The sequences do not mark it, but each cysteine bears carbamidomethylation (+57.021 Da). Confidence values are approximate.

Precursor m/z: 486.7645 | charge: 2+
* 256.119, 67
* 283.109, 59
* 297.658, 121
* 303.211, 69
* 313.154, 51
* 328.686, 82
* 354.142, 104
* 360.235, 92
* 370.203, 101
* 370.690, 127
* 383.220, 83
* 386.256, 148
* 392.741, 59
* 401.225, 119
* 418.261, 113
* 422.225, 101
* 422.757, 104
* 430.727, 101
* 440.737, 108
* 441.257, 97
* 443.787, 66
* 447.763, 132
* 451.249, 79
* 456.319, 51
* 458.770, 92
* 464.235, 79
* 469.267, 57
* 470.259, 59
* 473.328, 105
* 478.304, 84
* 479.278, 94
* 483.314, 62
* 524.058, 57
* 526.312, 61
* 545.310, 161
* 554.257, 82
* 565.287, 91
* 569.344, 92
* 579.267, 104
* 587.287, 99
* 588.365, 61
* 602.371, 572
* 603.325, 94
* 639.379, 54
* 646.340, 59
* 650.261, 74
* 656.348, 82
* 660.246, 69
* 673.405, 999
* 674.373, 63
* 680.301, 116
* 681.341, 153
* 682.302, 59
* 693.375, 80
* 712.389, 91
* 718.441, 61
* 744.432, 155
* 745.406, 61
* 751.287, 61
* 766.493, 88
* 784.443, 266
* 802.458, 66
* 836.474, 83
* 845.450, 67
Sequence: GNQAELGRK
How sure: firm
PTMs: none
Explained intensity: 35%
Bonds covered: 6 of 8
Observed mass: 971.514 Da
Order not shown by the fragments: G1-N2, R8-K9
Fragment ions: b3-NH3 = 283.109 | y2 = 303.211 | y6-NH3²⁺ = 328.686 | b4-NH3 = 354.142 | y3 = 360.235 | y7²⁺ = 401.225 | y4 = 473.328 | y5 = 602.371 | y6 = 673.405 | y7-NH3 = 784.443

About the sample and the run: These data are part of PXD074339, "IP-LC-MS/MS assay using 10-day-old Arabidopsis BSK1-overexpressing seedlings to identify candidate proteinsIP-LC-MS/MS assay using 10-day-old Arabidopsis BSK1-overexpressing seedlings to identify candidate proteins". The sample material stems from Arabidopsis thaliana. The study seeks proteins that interact with the kinase BSK1 in Arabidopsis. Sample conditions: material: seedlings; time: 10 days; extract: anti-GFP immunoprecipitation. Proteins were cut into peptides with trypsin. Fragmentation was carried out by CID, with timsTOF Pro as the instrument.